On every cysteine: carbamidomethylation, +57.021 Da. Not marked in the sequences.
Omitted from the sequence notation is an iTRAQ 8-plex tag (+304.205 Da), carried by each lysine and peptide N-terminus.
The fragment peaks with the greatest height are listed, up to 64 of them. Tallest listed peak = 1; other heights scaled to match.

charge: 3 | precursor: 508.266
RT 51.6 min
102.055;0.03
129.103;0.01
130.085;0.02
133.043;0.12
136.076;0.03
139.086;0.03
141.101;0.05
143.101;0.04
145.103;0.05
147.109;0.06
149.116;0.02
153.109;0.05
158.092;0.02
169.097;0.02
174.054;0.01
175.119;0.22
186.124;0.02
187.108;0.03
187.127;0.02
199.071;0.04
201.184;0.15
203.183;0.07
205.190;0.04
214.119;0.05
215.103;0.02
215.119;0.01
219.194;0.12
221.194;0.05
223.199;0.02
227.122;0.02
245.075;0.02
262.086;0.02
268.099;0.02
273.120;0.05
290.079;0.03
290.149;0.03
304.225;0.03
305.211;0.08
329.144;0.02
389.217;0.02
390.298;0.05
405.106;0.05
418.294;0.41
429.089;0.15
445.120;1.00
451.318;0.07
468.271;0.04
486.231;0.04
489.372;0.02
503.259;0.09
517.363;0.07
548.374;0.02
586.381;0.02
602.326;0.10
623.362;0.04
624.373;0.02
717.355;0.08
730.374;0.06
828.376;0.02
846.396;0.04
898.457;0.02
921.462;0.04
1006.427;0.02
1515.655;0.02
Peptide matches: {"LVCEDVNVDR": "confident"}
Formula: C56[13C]7H107N18[15N]O22S
Calculated monoisotopic mass: 1521.7764 Da
Explained intensity: 38%
From protein: Rap1 GTPase-activating protein (Rap1gap, A0A8I5ZN32)
Protein positions: 223-232
Residues the ladder does not order: none
Marked peaks:
- 418.294: b1
- 175.119: y1
- 133.043: C(cam) immonium
- 602.326: y5
- 503.259: y4
- 305.211: intact tag
- 717.355: y6
- 517.363: b2
- 390.298: a1
- 405.106: CED internal
- 273.120: y2-NH3
- 921.462: b5
- 486.231: y4-NH3
- 846.396: y7
- 290.149: y2
- 102.055: E immonium
- 158.092: y1-NH3
- 389.217: y3
- 329.144: DVN internal
- 489.372: a2
- 1006.427: y8
- 828.376: y7-H2O

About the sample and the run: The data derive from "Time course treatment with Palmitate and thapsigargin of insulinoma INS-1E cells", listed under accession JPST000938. Sample source (organism): Rattus rattus. Conditions of this sample: material: INS-1E insulinoma cells; strain: INS-1E. The proteins were cleaved with trypsin. These are HCD spectra acquired on LTQ Orbitrap Velos.